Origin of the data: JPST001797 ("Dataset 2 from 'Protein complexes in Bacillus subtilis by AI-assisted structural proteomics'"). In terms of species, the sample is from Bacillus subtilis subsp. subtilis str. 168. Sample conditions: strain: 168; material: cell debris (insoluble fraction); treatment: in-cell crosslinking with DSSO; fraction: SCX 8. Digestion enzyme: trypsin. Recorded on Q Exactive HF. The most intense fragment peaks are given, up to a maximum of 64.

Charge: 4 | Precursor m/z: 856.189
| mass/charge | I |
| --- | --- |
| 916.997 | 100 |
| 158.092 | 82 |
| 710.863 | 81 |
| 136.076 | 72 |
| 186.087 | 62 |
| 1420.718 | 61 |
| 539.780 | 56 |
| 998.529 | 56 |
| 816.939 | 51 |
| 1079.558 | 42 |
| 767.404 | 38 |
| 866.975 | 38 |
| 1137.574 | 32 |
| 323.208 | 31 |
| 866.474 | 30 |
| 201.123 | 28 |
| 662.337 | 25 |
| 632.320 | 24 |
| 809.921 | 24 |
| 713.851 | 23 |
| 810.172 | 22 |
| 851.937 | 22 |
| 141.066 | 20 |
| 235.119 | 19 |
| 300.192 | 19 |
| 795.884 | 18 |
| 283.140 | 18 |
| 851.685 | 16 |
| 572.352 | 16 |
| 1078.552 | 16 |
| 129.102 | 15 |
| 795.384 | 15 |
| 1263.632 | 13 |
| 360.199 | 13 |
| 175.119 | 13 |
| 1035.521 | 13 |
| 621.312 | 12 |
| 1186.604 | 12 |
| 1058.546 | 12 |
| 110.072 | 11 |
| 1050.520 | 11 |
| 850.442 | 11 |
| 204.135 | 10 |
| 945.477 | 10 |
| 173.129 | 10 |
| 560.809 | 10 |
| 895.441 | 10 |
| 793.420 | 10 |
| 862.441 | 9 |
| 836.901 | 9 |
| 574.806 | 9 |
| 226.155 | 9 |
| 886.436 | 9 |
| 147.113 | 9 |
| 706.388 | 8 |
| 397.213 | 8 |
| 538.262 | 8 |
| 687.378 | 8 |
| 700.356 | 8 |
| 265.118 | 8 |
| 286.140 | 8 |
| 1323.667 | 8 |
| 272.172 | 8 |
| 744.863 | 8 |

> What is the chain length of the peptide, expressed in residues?
The peptide has 31 residues.

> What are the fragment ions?
110.072 imm H; 136.076 imm Y; 158.092 a2; 173.129 internal-TV-CO; 175.119 y1; 186.087 b2; 201.123 internal-TV; 226.155 internal-PK; 235.119 internal-PH; 265.118 internal-YT; 283.140 b3; 286.140 internal-GLD; 300.192 internal-TVV; 323.208 internal-PPK; 360.199 y3; 572.352 y5; 574.806 b12^2+; 632.320 b13^2+; 662.337 y11^2+; 687.378 y6; 706.388 b7; 710.863 y12^2+; 713.851 b14^2+; 767.404 y13^2+; 795.384 b15^2+; 795.884 b15^2+ iso1; 809.921 y29^4+; 810.172 y29^4+ iso1; 816.939 y14^2+; 836.901 b16-H2O^2+; 851.685 parent-H2O^4+; 851.937 parent-NH3^4+; 866.474 y15^2+; 866.975 y15^2+ iso1; 886.436 b17-H2O^2+; 895.441 b17^2+; 916.997 y16^2+; 998.529 y17^2+; 1035.521 b11; 1058.546 y9; 1079.558 y29^3+; 1137.574 y19^2+; 1186.604 y10; 1263.632 b13; 1323.667 y11; 1420.718 y12

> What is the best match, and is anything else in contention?
NAPPKPTNASGLDYYTVVLPHQEELDLVANR, probability 99%